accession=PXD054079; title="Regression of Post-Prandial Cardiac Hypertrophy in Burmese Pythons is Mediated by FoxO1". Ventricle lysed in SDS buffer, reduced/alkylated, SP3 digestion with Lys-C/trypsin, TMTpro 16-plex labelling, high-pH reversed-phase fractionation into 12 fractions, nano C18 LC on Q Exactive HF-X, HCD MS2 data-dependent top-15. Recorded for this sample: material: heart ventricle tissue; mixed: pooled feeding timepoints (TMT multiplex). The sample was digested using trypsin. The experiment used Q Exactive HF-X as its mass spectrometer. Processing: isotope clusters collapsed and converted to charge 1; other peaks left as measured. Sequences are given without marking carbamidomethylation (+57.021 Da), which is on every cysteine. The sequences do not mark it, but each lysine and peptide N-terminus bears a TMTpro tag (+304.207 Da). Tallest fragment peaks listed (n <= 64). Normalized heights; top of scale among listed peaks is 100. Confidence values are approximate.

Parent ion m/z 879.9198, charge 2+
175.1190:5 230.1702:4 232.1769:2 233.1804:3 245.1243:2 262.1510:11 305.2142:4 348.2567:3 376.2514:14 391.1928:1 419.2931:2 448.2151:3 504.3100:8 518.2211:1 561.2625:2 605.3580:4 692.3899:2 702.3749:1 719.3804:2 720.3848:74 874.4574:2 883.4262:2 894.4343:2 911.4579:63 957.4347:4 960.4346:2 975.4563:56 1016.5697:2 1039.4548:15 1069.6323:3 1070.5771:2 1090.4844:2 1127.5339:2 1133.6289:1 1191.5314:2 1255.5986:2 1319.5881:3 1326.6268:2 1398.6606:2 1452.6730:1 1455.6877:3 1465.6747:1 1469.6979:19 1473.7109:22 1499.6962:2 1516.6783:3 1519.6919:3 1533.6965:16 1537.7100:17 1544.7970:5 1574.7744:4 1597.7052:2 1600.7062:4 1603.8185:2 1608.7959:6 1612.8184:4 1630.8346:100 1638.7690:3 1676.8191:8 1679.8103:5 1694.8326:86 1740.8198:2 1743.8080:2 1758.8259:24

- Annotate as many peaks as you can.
  175.1190 y1+ | 262.1510 y2+ | 391.1928 y3+ | 1039.4548 y9+ | 376.2514 b1+ | 504.3100 b2+ | 605.3580 b3+ | 720.3848 b4+ | 874.4574 b6+ | 245.1243 y2-NH3+ | 561.2625 y5-CH4SO+ | 975.4563 y9-CH4SO+ | 1090.4844 y10-CH4SO+ | 1191.5314 y11-CH4SO+ | 1319.5881 y12-CH4SO+ | 702.3749 b4-H2O+ | 1070.5771 b8-CH4SO+ | 348.2567 a1+ | 692.3899 a4+ | 1758.8259 precursor+ | 305.2142 intact tag

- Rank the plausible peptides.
  AQTDPGM[Oxidation]ISM[Oxidation]ESR
Reliability: high, 99%
Other possibilities: none

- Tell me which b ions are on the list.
  b1, b2, b3, b4 and b6.

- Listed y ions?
  y1, y2, y3 and y9.

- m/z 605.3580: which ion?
  That peak, m/z 605.3580, is b3+: the first 3 residues (AQT), charge 1+.

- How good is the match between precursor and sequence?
  m/z calculated: 879.9197. Resulting error: +0.1 ppm.